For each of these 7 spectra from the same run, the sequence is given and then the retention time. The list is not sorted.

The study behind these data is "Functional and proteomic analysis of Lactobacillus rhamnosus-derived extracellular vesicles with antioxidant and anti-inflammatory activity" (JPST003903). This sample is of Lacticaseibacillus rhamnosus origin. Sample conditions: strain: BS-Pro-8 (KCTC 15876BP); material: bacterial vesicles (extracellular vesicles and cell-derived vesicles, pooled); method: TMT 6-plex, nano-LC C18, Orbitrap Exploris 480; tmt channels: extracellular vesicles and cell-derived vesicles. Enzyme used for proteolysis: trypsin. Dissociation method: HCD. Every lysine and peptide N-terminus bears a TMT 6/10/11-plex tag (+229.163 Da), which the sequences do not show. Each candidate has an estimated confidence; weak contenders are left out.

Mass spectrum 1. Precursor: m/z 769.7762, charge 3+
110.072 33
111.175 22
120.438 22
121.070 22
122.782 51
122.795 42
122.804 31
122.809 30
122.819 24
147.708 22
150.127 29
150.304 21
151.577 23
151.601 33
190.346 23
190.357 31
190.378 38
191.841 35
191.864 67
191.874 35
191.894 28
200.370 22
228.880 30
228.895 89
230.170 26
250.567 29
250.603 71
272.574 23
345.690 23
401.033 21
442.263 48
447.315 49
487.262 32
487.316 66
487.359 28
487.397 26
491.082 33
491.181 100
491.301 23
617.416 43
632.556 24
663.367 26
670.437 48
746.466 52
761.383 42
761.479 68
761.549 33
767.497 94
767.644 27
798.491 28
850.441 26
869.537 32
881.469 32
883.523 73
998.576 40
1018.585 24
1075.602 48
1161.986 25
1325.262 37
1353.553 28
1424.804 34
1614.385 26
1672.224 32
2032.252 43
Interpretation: VDLIQAEQQAVHEAVAK
ID confidence: 0.99
Matched peaks:
110.072 33 [imm H]
111.175 22 [?]
120.438 22 [?]
121.070 22 [?]
122.782 51 [?]
122.795 42 [?]
122.804 31 [?]
122.809 30 [?]
122.819 24 [?]
147.708 22 [?]
150.127 29 [?]
150.304 21 [?]
151.577 23 [?]
151.601 33 [?]
190.346 23 [?]
190.357 31 [?]
190.378 38 [?]
191.841 35 [?]
191.864 67 [?]
191.874 35 [?]
191.894 28 [?]
200.370 22 [?]
228.880 30 [?]
228.895 89 [?]
230.170 26 [tag ion]
250.567 29 [?]
250.603 71 [?]
272.574 23 [?]
345.690 23 [?]
401.033 21 [?]
442.263 48 [y6 2+]
447.315 49 [y2]
487.262 32 [?]
487.316 66 [?]
487.359 28 [?]
487.397 26 [?]
491.082 33 [?]
491.181 100 [?]
491.301 23 [?]
617.416 43 [y4]
632.556 24 [?]
663.367 26 [?]
670.437 48 [b4]
746.466 52 [y5]
761.383 42 [?]
761.479 68 [?]
761.549 33 [?]
767.497 94 [?]
767.644 27 [?]
798.491 28 [b5]
850.441 26 [?]
869.537 32 [b6]
881.469 32 [b14 2+]
883.523 73 [y6]
998.576 40 [b7]
1018.585 24 [?]
1075.602 48 [?]
1161.986 25 [?]
1325.262 37 [?]
1353.553 28 [?]
1424.804 34 [b11]
1614.385 26 [?]
1672.224 32 [?]
2032.252 43 [?]
Recorded at 129.9 min

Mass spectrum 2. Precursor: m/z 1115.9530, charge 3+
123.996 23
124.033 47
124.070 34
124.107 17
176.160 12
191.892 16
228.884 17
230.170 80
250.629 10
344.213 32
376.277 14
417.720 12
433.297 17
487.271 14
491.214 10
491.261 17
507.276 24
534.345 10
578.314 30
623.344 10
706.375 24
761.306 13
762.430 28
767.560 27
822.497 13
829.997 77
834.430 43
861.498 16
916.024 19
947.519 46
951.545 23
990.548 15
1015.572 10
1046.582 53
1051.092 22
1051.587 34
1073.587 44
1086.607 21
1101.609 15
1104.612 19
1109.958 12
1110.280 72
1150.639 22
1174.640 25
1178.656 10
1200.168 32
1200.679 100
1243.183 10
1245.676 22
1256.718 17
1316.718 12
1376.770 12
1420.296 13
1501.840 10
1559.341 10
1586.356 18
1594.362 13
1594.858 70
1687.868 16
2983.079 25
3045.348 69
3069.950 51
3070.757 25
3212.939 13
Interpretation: NYAQQLVQAAQAGDTKPIEVNNTGK
ID confidence: 0.99
Matched peaks:
123.996 23 [?]
124.033 47 [?]
124.070 34 [?]
124.107 17 [?]
176.160 12 [?]
191.892 16 [?]
228.884 17 [?]
230.170 80 [tag ion]
250.629 10 [?]
344.213 32 [b1]
376.277 14 [y1]
417.720 12 [?]
433.297 17 [y2]
487.271 14 [?]
491.214 10 [?]
491.261 17 [?]
507.276 24 [b2]
534.345 10 [y3]
578.314 30 [b3]
623.344 10 [?]
706.375 24 [b4]
761.306 13 [?]
762.430 28 [y5]
767.560 27 [?]
822.497 13 [?]
829.997 77 [y11 2+]
834.430 43 [b5]
861.498 16 [y6]
916.024 19 [y13 2+]
947.519 46 [b6]
951.545 23 [y14 2+]
990.548 15 [y7]
1015.572 10 [y15 2+]
1046.582 53 [b7]
1051.092 22 [y16 2+]
1051.587 34 [y16 2+ M+1]
1073.587 44 [b16 2+]
1086.607 21 [y17 2+]
1101.609 15 [?]
1104.612 19 [?]
1109.958 12 [precursor-H2O 3+]
1110.280 72 [precursor-NH3 3+]
1150.639 22 [y18 2+]
1174.640 25 [b8]
1178.656 10 [b18 2+]
1200.168 32 [y19 2+]
1200.679 100 [y9]
1243.183 10 [b19 2+]
1245.676 22 [b9]
1256.718 17 [y20 2+]
1316.718 12 [b10]
1376.770 12 [?]
1420.296 13 [y23 2+]
1501.840 10 [y24 2+]
1559.341 10 [?]
1586.356 18 [?]
1594.362 13 [?]
1594.858 70 [?]
1687.868 16 [b14]
2983.079 25 [?]
3045.348 69 [?]
3069.950 51 [?]
3070.757 25 [?]
3212.939 13 [?]
Recorded at 118.8 min

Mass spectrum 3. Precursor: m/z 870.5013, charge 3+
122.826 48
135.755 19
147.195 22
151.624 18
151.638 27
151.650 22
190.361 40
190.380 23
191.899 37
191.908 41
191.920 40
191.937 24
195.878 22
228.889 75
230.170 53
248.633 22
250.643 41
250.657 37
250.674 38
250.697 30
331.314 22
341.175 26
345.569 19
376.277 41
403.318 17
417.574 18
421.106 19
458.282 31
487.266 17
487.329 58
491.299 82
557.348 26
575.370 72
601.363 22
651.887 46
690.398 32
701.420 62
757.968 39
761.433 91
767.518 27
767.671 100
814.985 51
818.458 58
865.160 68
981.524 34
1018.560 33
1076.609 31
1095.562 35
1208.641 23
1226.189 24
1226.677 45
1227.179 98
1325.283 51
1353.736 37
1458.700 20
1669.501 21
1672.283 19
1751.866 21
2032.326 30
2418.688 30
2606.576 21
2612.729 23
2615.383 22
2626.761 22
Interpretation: IDVTKGETVLNYGADAQK
ID confidence: 0.99
Matched peaks:
122.826 48 [?]
135.755 19 [?]
147.195 22 [?]
151.624 18 [?]
151.638 27 [?]
151.650 22 [?]
190.361 40 [?]
190.380 23 [?]
191.899 37 [?]
191.908 41 [?]
191.920 40 [?]
191.937 24 [?]
195.878 22 [?]
228.889 75 [?]
230.170 53 [tag ion]
248.633 22 [?]
250.643 41 [?]
250.657 37 [?]
250.674 38 [?]
250.697 30 [?]
331.314 22 [?]
341.175 26 [?]
345.569 19 [?]
376.277 41 [y1]
403.318 17 [?]
417.574 18 [?]
421.106 19 [?]
458.282 31 [b2]
487.266 17 [?]
487.329 58 [?]
491.299 82 [?]
557.348 26 [b3]
575.370 72 [y3]
601.363 22 [b7 2+]
651.887 46 [b8 2+]
690.398 32 [y4]
701.420 62 [b9 2+]
757.968 39 [b10 2+]
761.433 91 [y5]
767.518 27 [?]
767.671 100 [?]
814.985 51 [b11 2+]
818.458 58 [y6]
865.160 68 [?]
981.524 34 [y7]
1018.560 33 [y15-NH3 2+]
1076.609 31 [y16 2+]
1095.562 35 [y8]
1208.641 23 [y9]
1226.189 24 [?]
1226.677 45 [?]
1227.179 98 [?]
1325.283 51 [?]
1353.736 37 [?]
1458.700 20 [?]
1669.501 21 [?]
1672.283 19 [?]
1751.866 21 [?]
2032.326 30 [?]
2418.688 30 [?]
2606.576 21 [?]
2612.729 23 [?]
2615.383 22 [?]
2626.761 22 [?]
Recorded at 115.7 min

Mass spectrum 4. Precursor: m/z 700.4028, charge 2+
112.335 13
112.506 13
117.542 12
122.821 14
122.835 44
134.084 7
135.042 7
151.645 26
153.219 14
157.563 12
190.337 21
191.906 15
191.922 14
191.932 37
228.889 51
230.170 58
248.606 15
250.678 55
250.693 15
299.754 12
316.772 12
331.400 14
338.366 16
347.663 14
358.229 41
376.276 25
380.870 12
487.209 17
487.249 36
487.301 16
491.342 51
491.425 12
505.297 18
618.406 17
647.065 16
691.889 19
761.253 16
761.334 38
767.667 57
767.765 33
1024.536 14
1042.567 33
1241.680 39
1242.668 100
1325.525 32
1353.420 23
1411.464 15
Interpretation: QFYNLEK
ID confidence: 0.85
Matched peaks:
112.335 13 [?]
112.506 13 [?]
117.542 12 [?]
122.821 14 [?]
122.835 44 [?]
134.084 7 [?]
135.042 7 [?]
151.645 26 [?]
153.219 14 [?]
157.563 12 [?]
190.337 21 [?]
191.906 15 [?]
191.922 14 [?]
191.932 37 [?]
228.889 51 [?]
230.170 58 [tag ion]
248.606 15 [?]
250.678 55 [?]
250.693 15 [?]
299.754 12 [?]
316.772 12 [?]
331.400 14 [?]
338.366 16 [?]
347.663 14 [?]
358.229 41 [b1]
376.276 25 [y1]
380.870 12 [?]
487.209 17 [?]
487.249 36 [?]
487.301 16 [y2-H2O]
491.342 51 [?]
491.425 12 [?]
505.297 18 [b2]
618.406 17 [y3]
647.065 16 [?]
691.889 19 [precursor-NH3 2+]
761.253 16 [?]
761.334 38 [?]
767.667 57 [?]
767.765 33 [?]
1024.536 14 [b6]
1042.567 33 [y6]
1241.680 39 [?]
1242.668 100 [?]
1325.525 32 [?]
1353.420 23 [?]
1411.464 15 [?]
Recorded at 89.9 min

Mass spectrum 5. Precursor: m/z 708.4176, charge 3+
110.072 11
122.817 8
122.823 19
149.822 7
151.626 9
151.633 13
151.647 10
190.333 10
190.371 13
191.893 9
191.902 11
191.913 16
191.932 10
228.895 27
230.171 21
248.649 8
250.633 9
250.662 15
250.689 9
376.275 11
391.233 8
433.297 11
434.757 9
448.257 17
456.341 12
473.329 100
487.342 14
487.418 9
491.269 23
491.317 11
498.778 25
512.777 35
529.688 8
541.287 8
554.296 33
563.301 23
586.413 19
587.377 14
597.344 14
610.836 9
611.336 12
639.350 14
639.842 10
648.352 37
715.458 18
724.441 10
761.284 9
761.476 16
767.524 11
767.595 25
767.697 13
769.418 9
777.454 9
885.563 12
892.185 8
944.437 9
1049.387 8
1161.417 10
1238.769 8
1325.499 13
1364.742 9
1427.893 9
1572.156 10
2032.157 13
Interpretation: IIMHGNETLGIELPK
ID confidence: 0.99
Matched peaks:
110.072 11 [imm H]
122.817 8 [?]
122.823 19 [?]
149.822 7 [?]
151.626 9 [?]
151.633 13 [?]
151.647 10 [?]
190.333 10 [?]
190.371 13 [?]
191.893 9 [?]
191.902 11 [?]
191.913 16 [?]
191.932 10 [?]
228.895 27 [?]
230.171 21 [tag ion]
248.649 8 [?]
250.633 9 [?]
250.662 15 [?]
250.689 9 [?]
376.275 11 [y1]
391.233 8 [b5 2+]
433.297 11 [?]
434.757 9 [?]
448.257 17 [b6 2+]
456.341 12 [b2]
473.329 100 [y2]
487.342 14 [?]
487.418 9 [?]
491.269 23 [?]
491.317 11 [y7-NH3 2+]
498.778 25 [?]
512.777 35 [b7 2+]
529.688 8 [?]
541.287 8 [?]
554.296 33 [b8-H2O 2+]
563.301 23 [b8 2+]
586.413 19 [y3]
587.377 14 [b3]
597.344 14 [?]
610.836 9 [b9-H2O 2+]
611.336 12 [b9-NH3 2+]
639.350 14 [b10-H2O 2+]
639.842 10 [b10-NH3 2+]
648.352 37 [b10 2+]
715.458 18 [y4]
724.441 10 [b4]
761.284 9 [?]
761.476 16 [?]
767.524 11 [?]
767.595 25 [?]
767.697 13 [?]
769.418 9 [b12 2+]
777.454 9 [?]
885.563 12 [y6]
892.185 8 [?]
944.437 9 [?]
1049.387 8 [?]
1161.417 10 [?]
1238.769 8 [?]
1325.499 13 [?]
1364.742 9 [?]
1427.893 9 [?]
1572.156 10 [?]
2032.157 13 [?]
Recorded at 128.3 min

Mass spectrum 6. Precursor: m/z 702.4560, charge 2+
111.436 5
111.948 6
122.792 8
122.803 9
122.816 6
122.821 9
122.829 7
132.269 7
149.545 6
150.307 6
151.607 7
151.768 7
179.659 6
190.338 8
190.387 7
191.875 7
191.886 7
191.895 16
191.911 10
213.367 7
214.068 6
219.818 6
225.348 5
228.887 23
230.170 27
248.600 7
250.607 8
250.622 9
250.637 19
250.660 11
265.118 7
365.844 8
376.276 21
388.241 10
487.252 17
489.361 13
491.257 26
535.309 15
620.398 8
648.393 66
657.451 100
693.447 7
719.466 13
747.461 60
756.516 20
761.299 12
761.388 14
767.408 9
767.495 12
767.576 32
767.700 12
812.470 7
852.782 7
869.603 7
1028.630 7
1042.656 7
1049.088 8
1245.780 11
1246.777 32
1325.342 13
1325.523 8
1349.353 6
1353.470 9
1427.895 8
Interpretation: GTFLVPALK
ID confidence: 0.99
Matched peaks:
111.436 5 [?]
111.948 6 [?]
122.792 8 [?]
122.803 9 [?]
122.816 6 [?]
122.821 9 [?]
122.829 7 [?]
132.269 7 [?]
149.545 6 [?]
150.307 6 [?]
151.607 7 [?]
151.768 7 [?]
179.659 6 [?]
190.338 8 [?]
190.387 7 [?]
191.875 7 [?]
191.886 7 [?]
191.895 16 [?]
191.911 10 [?]
213.367 7 [?]
214.068 6 [?]
219.818 6 [?]
225.348 5 [?]
228.887 23 [?]
230.170 27 [tag ion]
248.600 7 [?]
250.607 8 [?]
250.622 9 [?]
250.637 19 [?]
250.660 11 [?]
265.118 7 [?]
365.844 8 [?]
376.276 21 [y1]
388.241 10 [b2]
487.252 17 [?]
489.361 13 [y2]
491.257 26 [?]
535.309 15 [b3]
620.398 8 [a4]
648.393 66 [b4]
657.451 100 [y4]
693.447 7 [precursor-H2O 2+]
719.466 13 [a5]
747.461 60 [b5]
756.516 20 [y5]
761.299 12 [?]
761.388 14 [?]
767.408 9 [?]
767.495 12 [?]
767.576 32 [?]
767.700 12 [?]
812.470 7 [?]
852.782 7 [?]
869.603 7 [y6]
1028.630 7 [b8]
1042.656 7 [?]
1049.088 8 [?]
1245.780 11 [?]
1246.777 32 [?]
1325.342 13 [?]
1325.523 8 [?]
1349.353 6 [?]
1353.470 9 [?]
1427.895 8 [?]
Recorded at 127.9 min

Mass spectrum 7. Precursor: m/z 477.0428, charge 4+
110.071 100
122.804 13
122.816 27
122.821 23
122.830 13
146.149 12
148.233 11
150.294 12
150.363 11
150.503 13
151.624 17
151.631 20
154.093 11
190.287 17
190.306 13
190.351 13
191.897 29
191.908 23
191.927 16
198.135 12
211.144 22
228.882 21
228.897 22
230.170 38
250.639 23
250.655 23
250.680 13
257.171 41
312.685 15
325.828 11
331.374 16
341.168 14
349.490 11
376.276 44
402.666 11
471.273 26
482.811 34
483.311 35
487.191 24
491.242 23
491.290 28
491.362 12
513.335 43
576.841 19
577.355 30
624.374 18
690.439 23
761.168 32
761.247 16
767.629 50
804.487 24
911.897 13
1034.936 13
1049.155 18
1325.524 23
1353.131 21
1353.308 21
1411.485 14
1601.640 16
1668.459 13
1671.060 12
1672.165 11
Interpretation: FTVLNHPLIQHK
ID confidence: 0.99
Matched peaks:
110.071 100 [imm H]
122.804 13 [?]
122.816 27 [?]
122.821 23 [?]
122.830 13 [?]
146.149 12 [?]
148.233 11 [?]
150.294 12 [?]
150.363 11 [?]
150.503 13 [?]
151.624 17 [?]
151.631 20 [?]
154.093 11 [?]
190.287 17 [?]
190.306 13 [?]
190.351 13 [?]
191.897 29 [?]
191.908 23 [?]
191.927 16 [?]
198.135 12 [?]
211.144 22 [?]
228.882 21 [?]
228.897 22 [?]
230.170 38 [tag ion]
250.639 23 [?]
250.655 23 [?]
250.680 13 [?]
257.171 41 [y2 2+]
312.685 15 [y3-NH3 2+]
325.828 11 [?]
331.374 16 [?]
341.168 14 [?]
349.490 11 [?]
376.276 44 [y1]
402.666 11 [?]
471.273 26 [b6 2+]
482.811 34 [y6 2+]
483.311 35 [y6 2+ M+1]
487.191 24 [?]
491.242 23 [?]
491.290 28 [?]
491.362 12 [?]
513.335 43 [y2]
576.841 19 [?]
577.355 30 [b3]
624.374 18 [?]
690.439 23 [b4]
761.168 32 [?]
761.247 16 [?]
767.629 50 [?]
804.487 24 [b5]
911.897 13 [?]
1034.936 13 [?]
1049.155 18 [?]
1325.524 23 [?]
1353.131 21 [?]
1353.308 21 [?]
1411.485 14 [?]
1601.640 16 [?]
1668.459 13 [?]
1671.060 12 [?]
1672.165 11 [?]
Recorded at 101.1 min